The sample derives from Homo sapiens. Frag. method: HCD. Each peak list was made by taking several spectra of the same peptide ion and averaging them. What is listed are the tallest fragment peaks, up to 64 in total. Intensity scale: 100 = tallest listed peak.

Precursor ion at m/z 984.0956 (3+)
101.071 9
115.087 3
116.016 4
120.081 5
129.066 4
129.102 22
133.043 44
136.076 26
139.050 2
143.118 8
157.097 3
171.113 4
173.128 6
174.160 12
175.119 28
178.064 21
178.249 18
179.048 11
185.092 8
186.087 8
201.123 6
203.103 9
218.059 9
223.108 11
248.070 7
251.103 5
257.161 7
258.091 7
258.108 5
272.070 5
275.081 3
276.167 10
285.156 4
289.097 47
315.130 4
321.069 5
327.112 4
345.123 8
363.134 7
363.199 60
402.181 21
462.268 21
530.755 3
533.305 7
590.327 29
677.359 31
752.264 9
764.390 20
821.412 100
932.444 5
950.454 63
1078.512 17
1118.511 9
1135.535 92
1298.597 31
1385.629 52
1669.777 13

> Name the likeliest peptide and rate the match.
C[Carbamidomethyl]QISSC[Carbamidomethyl]GTGC[Carbamidomethyl]GIGGGISYGQEGSSGAVSTR
Conf.: 0.99

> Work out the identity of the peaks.
175.12 = y1 | 276.17 = y2 | 363.20 = y3 | 462.27 = y4 | 533.31 = y5 | 590.33 = y6 | 677.36 = y7 | 764.39 = y8 | 821.41 = y9 | 950.45 = y10 | 1078.51 = y11 | 1135.54 = y12 | 1298.60 = y13 | 1385.63 = y14 | 1669.78 = y18 | 289.10 = b2 | 402.18 = b3 | 932.44 = y10-H2O | 530.76 = y11-H2O(2+) | 1118.51 = y12-NH3 | 272.07 = b2-NH3 | 133.04 = a1 | 129.07 = internal-GA | 143.12 = internal-GI-CO | 171.11 = internal-GI | 173.13 = internal-IS-CO | 186.09 = internal-GQ | 201.12 = internal-IS | 218.06 = internal-C[Carbamidomethyl]G | 223.11 = internal-SY-CO | 248.07 = internal-SC[Carbamidomethyl] | 251.10 = internal-SY | 258.11 = internal-QE | 275.08 = internal-GC[Carbamidomethyl]G | 285.16 = internal-GIGG | 315.13 = internal-GQE | 101.07 = Imm-Q | 136.08 = Imm-Y

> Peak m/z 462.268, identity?
m/z 462.268, ion y4, the last 4 residues (VSTR), charge 1+.